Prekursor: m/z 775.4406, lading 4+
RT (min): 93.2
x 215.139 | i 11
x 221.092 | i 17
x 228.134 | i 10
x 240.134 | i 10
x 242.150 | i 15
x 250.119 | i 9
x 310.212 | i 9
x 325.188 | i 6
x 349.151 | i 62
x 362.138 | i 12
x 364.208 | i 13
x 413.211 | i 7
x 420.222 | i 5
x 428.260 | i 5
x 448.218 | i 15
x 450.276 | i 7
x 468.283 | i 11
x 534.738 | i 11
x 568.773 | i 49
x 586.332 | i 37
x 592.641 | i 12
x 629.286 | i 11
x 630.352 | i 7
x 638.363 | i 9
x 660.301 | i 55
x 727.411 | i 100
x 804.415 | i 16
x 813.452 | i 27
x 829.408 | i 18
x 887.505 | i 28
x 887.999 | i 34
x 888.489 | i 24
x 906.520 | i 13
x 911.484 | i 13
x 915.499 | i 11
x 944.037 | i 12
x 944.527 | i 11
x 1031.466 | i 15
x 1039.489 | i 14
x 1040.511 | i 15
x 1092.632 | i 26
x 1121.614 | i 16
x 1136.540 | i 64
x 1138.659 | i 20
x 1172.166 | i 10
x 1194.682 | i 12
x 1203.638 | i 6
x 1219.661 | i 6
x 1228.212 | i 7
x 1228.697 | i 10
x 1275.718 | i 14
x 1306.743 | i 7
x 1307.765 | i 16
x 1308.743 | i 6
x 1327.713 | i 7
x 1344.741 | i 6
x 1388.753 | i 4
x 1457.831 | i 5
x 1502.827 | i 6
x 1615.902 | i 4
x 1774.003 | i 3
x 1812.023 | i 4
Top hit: GYQVPVLGTPSLLGQSLLHGQLIPTTGPVR 0.90
Modified residues: none | Precursor mass error: +1.4 ppm | Explained intensity: 40% | Cleavages seen: 12 of 29 | From protein: E3 ubiquitin-protein ligase RBBP6 (Rbbp6, P97868) | Precursor neutral mass: 3097.733 Da
Peak identities:
x 215.139 | i 11 | ann ?
x 221.092 | i 17 | ann b2
x 228.134 | i 10 | ann ?
x 240.134 | i 10 | ann ?
x 242.150 | i 15 | ann ?
x 250.119 | i 9 | ann ?
x 310.212 | i 9 | ann internal-PVL
x 325.188 | i 6 | ann internal-QVP
x 349.151 | i 62 | ann b3
x 362.138 | i 12 | ann ?
x 364.208 | i 13 | ann y7 2+
x 413.211 | i 7 | ann ?
x 420.222 | i 5 | ann a4
x 428.260 | i 5 | ann y4
x 448.218 | i 15 | ann b4
x 450.276 | i 7 | ann ?
x 468.283 | i 11 | ann y9-H2O 2+
x 534.738 | i 11 | ann ?
x 568.773 | i 49 | ann ?
x 586.332 | i 37 | ann ?
x 592.641 | i 12 | ann ?
x 629.286 | i 11 | ann ?
x 630.352 | i 7 | ann y6
x 638.363 | i 9 | ann y12 2+
x 660.301 | i 55 | ann ?
x 727.411 | i 100 | ann y7
x 804.415 | i 16 | ann ?
x 813.452 | i 27 | ann ?
x 829.408 | i 18 | ann ?
x 887.505 | i 28 | ann y17 2+
x 887.999 | i 34 | ann y17 2+ isotope
x 888.489 | i 24 | ann ?
x 906.520 | i 13 | ann ?
x 911.484 | i 13 | ann ?
x 915.499 | i 11 | ann b9
x 944.037 | i 12 | ann y18 2+
x 944.527 | i 11 | ann ?
x 1031.466 | i 15 | ann ?
x 1039.489 | i 14 | ann ?
x 1040.511 | i 15 | ann ?
x 1092.632 | i 26 | ann y21 2+
x 1121.614 | i 16 | ann ?
x 1136.540 | i 64 | ann ?
x 1138.659 | i 20 | ann y11
x 1172.166 | i 10 | ann ?
x 1194.682 | i 12 | ann ?
x 1203.638 | i 6 | ann ?
x 1219.661 | i 6 | ann ?
x 1228.212 | i 7 | ann y24 2+
x 1228.697 | i 10 | ann ?
x 1275.718 | i 14 | ann y12
x 1306.743 | i 7 | ann ?
x 1307.765 | i 16 | ann ?
x 1308.743 | i 6 | ann ?
x 1327.713 | i 7 | ann ?
x 1344.741 | i 6 | ann ?
x 1388.753 | i 4 | ann ?
x 1457.831 | i 5 | ann ?
x 1502.827 | i 6 | ann ?
x 1615.902 | i 4 | ann ?
x 1774.003 | i 3 | ann y17
x 1812.023 | i 4 | ann ?

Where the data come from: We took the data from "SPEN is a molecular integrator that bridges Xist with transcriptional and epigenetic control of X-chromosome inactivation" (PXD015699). The material is from Mus musculus. Recorded for this sample: material: nuclear extract; extract: GFP-trap immunoprecipitate. Peptides were produced with trypsin as the protease. These are HCD spectra acquired on Q Exactive HF-X.